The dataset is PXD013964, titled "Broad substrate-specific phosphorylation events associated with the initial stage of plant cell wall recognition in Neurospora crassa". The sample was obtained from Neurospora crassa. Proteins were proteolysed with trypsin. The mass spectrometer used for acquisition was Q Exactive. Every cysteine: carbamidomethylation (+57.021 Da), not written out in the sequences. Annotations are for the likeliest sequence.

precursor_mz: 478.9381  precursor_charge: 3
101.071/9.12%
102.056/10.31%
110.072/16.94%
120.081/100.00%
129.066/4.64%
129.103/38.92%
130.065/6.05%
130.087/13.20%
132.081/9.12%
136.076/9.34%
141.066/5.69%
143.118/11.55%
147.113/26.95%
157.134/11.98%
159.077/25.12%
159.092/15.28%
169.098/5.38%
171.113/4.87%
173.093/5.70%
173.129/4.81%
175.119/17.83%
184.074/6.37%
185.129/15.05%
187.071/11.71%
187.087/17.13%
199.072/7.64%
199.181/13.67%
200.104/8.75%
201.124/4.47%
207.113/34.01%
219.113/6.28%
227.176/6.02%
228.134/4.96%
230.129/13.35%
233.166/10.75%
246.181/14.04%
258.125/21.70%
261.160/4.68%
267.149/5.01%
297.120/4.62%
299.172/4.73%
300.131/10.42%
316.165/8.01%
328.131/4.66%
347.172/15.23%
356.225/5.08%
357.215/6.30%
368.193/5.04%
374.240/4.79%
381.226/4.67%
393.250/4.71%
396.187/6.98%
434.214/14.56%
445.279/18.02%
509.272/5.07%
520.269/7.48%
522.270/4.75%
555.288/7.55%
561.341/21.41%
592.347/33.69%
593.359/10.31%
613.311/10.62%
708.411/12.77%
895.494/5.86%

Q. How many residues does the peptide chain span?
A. The peptide is 13 residues long.

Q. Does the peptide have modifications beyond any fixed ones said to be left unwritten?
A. No.

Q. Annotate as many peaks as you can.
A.
m/z 147.11: y1
m/z 246.18: y2
m/z 393.25: y3
m/z 561.34: y5
m/z 708.41: y6
m/z 187.07: b2
m/z 129.10: y1-H2O
m/z 130.09: y1-NH3
m/z 159.08: a2
m/z 316.17: FPA internal
m/z 120.08: immonium F

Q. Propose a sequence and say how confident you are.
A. DAIIADKFPAFVK - very high

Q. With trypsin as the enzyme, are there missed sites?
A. 1 (after K7).

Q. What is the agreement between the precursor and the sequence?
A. Calculated m/z 478.9379 implies an error of +0.4 ppm.

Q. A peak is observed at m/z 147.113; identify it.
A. The signal at m/z 147.113 is annotated y1: the last residue (K), charge 1+.